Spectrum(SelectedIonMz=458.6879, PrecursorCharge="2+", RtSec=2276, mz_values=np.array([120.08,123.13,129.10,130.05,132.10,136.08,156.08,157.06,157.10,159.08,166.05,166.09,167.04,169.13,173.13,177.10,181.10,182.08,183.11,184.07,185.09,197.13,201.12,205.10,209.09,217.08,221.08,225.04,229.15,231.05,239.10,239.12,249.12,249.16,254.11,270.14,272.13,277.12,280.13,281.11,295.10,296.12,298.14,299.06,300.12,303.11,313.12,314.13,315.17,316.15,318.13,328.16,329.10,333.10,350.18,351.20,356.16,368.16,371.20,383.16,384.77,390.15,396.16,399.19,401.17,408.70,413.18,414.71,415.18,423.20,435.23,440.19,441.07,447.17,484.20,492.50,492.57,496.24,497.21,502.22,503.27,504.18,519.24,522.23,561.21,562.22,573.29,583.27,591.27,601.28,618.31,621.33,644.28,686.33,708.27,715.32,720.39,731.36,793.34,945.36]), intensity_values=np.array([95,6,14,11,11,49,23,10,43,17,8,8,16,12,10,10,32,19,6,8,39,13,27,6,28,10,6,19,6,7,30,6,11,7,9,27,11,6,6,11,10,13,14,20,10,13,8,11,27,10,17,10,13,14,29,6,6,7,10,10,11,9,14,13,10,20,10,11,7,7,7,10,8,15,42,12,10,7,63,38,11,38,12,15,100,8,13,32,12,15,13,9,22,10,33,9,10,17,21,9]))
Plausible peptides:
1) (-17.03)-QPFGGGSHM(+15.99)	near certain, 99%
PTMs: cyclisation to pyroglutamate on the N-terminus and oxidation on M9; Formula: C39H53N11O13S; Theoretical neutral mass: 915.3545 Da; Mass error: +7.4 ppm; Cleavages seen: 7 of 8; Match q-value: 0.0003; Protein match: Nuclear factor NF-kappa-B p100 subunit (NFKB2, Q00653); Taxon: Homo sapiens; Measured neutral mass: 915.361 Da
Fragment matches:
- 561.21: y6
- 497.21: y6-64
- 504.18: y5
- 708.27: y7
- 181.10: a2
- 209.09: b2
- 447.17: y4
- 396.16: b4-17
- 303.11: y2
- 440.19: y5-64
- 413.18: b4
- 328.16: a3
- 390.15: y3
- 166.05: y1
- 239.12: y2-64
- 356.16: b3

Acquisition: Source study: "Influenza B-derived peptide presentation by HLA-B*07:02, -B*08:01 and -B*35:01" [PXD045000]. The origin of the sample is Homo sapiens. No protease step here; the peptides were measured undigested. The instrument in this experiment was Q Exactive.